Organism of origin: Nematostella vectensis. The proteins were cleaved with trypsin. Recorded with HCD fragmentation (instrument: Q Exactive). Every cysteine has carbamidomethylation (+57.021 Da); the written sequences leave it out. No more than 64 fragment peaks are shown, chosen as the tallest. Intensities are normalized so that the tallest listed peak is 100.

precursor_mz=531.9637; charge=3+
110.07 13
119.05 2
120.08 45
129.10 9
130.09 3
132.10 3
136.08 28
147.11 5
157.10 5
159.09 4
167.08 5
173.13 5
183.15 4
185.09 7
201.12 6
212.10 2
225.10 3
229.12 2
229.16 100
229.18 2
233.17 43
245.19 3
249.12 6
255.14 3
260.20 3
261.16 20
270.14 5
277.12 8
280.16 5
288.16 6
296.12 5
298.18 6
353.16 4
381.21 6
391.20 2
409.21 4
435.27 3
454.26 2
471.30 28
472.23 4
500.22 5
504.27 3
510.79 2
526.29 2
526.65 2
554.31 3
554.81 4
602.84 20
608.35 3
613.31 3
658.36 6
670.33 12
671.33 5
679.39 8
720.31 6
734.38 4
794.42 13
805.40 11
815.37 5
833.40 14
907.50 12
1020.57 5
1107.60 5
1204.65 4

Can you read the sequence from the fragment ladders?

For precursor m/z 531.9637 and charge 3+: neutral mass 1592.869 Da.

y series read C-terminus first; origin at water plus a proton (19.018):
y1 147.11: +128.09 = K
y2 260.20: +113.09 = L/I
y4 471.30: +211.10 = a mass that would fit N + P
y5 608.35: +137.05 = H
y6 679.39: +71.04 = A
y7 794.42: +115.03 = D
y8 907.50: +113.08 = L/I
y9 1020.57: +113.07 = L/I
y10 1107.60: +87.03 = S
y11 1204.65: +97.05 = P
Remaining mass between the last y ion and MH+: 389.23 = a gap of unknown composition

These steps get as far as [389.23]PSLLDAH[211.10]LK, leaving the gaps open. Any L could be I.

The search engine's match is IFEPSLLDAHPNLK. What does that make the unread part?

The gap of 389.23 is IFE, calculated 389.195.
The gap of 211.10 is PN, calculated 211.096.
Its calculated mass is 1592.856 Da, and the precursor gives 1592.869.

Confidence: 99%
Interpreted peaks: immonium H = 110.07 | immonium F = 120.08 | y(1)-H2O = 129.10 | y(1)-NH3 = 130.09 | y(1) = 147.11 | int. PS-CO = 157.10 | int. PS-H2O = 167.08 | int. SL-CO = 173.13 | int. PS = 185.09 | int. SL = 201.12 | int. PN = 212.10 | int. LD = 229.12 | a(2) = 233.17 | int. FE-CO = 249.12 | y(2) = 260.20 | b(2) = 261.16 | int. FE = 277.12 | int. PSL-H2O = 280.16 | int. PSL = 298.18 | y(8) 2+ = 454.26 | y(4) = 471.30 | y(9) 2+ = 510.79 | precursor-NH3 3+ = 526.29 | y(10) 2+ = 554.31 | y(10) 2+ isotope = 554.81 | y(11) 2+ = 602.84 | y(5) = 608.35 | y(12)-H2O 2+ = 658.36 | y(6) = 679.39 | y(7) = 794.42 | y(8) = 907.50 | y(9) = 1020.57 | y(10) = 1107.60 | y(11) = 1204.65